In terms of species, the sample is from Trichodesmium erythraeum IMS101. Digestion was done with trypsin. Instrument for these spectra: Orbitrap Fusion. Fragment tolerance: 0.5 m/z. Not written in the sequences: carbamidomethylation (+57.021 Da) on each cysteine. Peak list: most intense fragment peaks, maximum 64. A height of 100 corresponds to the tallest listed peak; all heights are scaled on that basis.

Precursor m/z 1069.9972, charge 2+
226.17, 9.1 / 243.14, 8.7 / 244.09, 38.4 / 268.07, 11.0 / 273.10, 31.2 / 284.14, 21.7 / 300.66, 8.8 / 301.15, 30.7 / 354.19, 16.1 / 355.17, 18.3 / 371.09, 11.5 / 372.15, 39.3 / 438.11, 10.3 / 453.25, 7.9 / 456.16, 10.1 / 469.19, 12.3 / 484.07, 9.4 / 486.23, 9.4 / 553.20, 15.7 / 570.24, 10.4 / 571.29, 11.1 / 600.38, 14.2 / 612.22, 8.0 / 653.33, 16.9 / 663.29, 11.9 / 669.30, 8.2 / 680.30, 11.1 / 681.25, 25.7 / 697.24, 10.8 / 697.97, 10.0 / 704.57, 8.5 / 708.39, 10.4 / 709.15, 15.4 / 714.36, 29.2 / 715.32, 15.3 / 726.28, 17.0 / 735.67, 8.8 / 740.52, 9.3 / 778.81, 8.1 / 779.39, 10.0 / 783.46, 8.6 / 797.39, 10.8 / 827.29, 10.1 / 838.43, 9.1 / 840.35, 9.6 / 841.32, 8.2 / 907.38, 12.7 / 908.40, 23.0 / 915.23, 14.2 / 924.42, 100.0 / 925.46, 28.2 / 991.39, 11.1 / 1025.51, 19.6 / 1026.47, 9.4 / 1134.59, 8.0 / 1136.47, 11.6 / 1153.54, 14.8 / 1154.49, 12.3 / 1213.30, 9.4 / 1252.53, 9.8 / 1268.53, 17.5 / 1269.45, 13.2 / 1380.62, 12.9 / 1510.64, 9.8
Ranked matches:
  NWAEQNQDQTPINNNQPK, very strong
Modifications: none | Elemental formula: C89H135N29O33 | Monoisotopic mass: 2137.9777 Da | Error: +1.0 ppm | Bonds covered: 11 of 17 | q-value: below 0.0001 | Organism: Trichodesmium erythraeum | Order taken from the database: N1-W2, A3-Q5, N6-Q7, N15-Q16, P17-K18
Annotation:
226.17, 9.1 = y2-H2O / 243.14, 8.7 = none / 244.09, 38.4 = y2 / 268.07, 11.0 = none / 273.10, 31.2 = a2 / 284.14, 21.7 = b2-NH3 / 300.66, 8.8 = none / 301.15, 30.7 = b2 / 354.19, 16.1 = y3-H2O or b3-H2O / 355.17, 18.3 = y3-NH3 or b3-NH3 / 371.09, 11.5 = none / 372.15, 39.3 = y3 or b3 / 438.11, 10.3 = none / 453.25, 7.9 = none / 456.16, 10.1 = none / 469.19, 12.3 = y4-NH3 / 484.07, 9.4 = b4-NH3 / 486.23, 9.4 = y4 / 553.20, 15.7 = none / 570.24, 10.4 = none / 571.29, 11.1 = none / 600.38, 14.2 = y5 / 612.22, 8.0 = b5-NH3 / 653.33, 16.9 = none / 663.29, 11.9 = none / 669.30, 8.2 = none / 680.30, 11.1 = none / 681.25, 25.7 = none / 697.24, 10.8 = y6-NH3 / 697.97, 10.0 = none / 704.57, 8.5 = none / 708.39, 10.4 = none / 709.15, 15.4 = none / 714.36, 29.2 = y6 / 715.32, 15.3 = none / 726.28, 17.0 = b6-NH3 / 735.67, 8.8 = none / 740.52, 9.3 = none / 778.81, 8.1 = none / 779.39, 10.0 = none / 783.46, 8.6 = none / 797.39, 10.8 = none / 827.29, 10.1 = y7 / 838.43, 9.1 = none / 840.35, 9.6 = none / 841.32, 8.2 = none / 907.38, 12.7 = y8-NH3 / 908.40, 23.0 = none / 915.23, 14.2 = none / 924.42, 100.0 = y8 / 925.46, 28.2 = y8 isotope / 991.39, 11.1 = none / 1025.51, 19.6 = y9 / 1026.47, 9.4 = y9 isotope / 1134.59, 8.0 = none / 1136.47, 11.6 = none / 1153.54, 14.8 = y10 / 1154.49, 12.3 = y10 isotope / 1213.30, 9.4 = none / 1252.53, 9.8 = none / 1268.53, 17.5 = y11 / 1269.45, 13.2 = y11 isotope / 1380.62, 12.9 = none / 1510.64, 9.8 = y13